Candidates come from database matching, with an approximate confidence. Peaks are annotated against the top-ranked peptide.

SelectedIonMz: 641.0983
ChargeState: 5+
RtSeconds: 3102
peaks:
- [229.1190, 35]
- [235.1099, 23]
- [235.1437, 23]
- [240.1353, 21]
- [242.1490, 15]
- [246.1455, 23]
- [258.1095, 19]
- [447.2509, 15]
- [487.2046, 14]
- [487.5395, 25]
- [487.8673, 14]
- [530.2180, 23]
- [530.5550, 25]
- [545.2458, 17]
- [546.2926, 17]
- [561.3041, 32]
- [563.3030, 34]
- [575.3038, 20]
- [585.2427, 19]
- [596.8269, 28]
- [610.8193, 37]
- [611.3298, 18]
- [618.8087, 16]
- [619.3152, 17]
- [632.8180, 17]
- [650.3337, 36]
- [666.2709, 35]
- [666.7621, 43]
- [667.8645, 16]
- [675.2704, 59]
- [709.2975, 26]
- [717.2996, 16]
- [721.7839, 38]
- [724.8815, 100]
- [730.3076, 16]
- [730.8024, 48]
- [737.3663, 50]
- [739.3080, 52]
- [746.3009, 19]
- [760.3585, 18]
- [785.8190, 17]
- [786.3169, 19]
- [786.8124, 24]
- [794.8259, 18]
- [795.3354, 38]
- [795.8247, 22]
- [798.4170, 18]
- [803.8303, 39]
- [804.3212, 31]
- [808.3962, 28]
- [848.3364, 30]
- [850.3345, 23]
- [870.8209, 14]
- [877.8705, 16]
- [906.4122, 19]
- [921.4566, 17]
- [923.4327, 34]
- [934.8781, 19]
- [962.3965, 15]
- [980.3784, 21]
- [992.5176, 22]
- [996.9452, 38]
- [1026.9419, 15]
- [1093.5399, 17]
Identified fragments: y(5) at 563.30 | y(6) at 650.33 | y(7) at 737.37 | y(8) at 808.40 | y(13) 2+ at 675.27 | y(14) 2+ at 739.31 | y(15) 2+ at 803.83 | y(17) 2+ at 934.88 | y(19) 2+ at 1026.94 | b(2) at 229.12 | b(9) 2+ at 575.30 | b(10) 2+ at 610.82 | b(12) 2+ at 724.88 | b(13) 2+ at 798.42 | y(13)-H2O 2+ at 666.27 | y(13)-NH3 2+ at 666.76 | y(14)-H2O 2+ at 730.31 | y(14)-NH3 2+ at 730.80 | y(15)-H2O 2+ at 794.83 | internal EQ at 258.11
Leading candidate: DIKEKLC[+57.0215]YVALDFEQEMATAASSSSLEK with a calcium ion in place of two protons (+37.947 Da) (unlocalised) (40%); else none of these (60%)
Precursor neutral mass: 3200.455 Da

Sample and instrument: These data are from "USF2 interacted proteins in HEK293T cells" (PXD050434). Organism(s): Homo sapiens. The sample: strain: HEK293T; material: cells; genotype: overexpression of GFP-USF2; treatment: GFP-Trap pull-down (bait GFP-USF2); extract: GFP-Trap eluate. For digestion, trypsin was used. Setup: Orbitrap Exploris 240, HCD.